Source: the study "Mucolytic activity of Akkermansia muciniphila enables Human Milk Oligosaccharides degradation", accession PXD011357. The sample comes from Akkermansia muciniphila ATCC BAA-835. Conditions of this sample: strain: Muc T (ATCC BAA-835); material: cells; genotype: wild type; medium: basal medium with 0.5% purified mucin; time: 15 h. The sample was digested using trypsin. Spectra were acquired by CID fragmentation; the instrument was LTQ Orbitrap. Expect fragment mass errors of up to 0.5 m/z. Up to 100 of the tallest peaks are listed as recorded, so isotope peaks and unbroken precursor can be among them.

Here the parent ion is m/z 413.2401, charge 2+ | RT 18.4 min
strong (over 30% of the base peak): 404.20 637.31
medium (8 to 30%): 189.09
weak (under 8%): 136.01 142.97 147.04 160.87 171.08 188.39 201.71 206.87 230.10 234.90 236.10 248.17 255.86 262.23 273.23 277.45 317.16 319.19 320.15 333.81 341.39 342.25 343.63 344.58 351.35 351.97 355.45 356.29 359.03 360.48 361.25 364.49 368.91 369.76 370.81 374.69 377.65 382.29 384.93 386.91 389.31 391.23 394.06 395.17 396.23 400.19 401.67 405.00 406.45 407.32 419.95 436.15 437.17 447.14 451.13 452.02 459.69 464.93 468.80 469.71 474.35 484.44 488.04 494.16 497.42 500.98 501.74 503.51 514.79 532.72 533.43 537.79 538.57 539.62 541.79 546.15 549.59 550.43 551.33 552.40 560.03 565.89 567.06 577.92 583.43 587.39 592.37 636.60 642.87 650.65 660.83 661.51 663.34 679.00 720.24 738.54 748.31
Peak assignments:
precursor-H2O^2: 404.20
y5: 637.31
b2: 189.09
y4: 474.35
a2: 160.87
y3: 361.25
Peptide call: STYLITK
Confidence in the match: very high
Precursor mass error: +1.5 ppm | Cleavages seen: 3 of 6 | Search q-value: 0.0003 | Protein: Pyruvate flavodoxin/ferredoxin oxidoreductase domain protein (Amuc_0799, B2UQ98) | Stretches of unproven order: S1-T2, I5-K7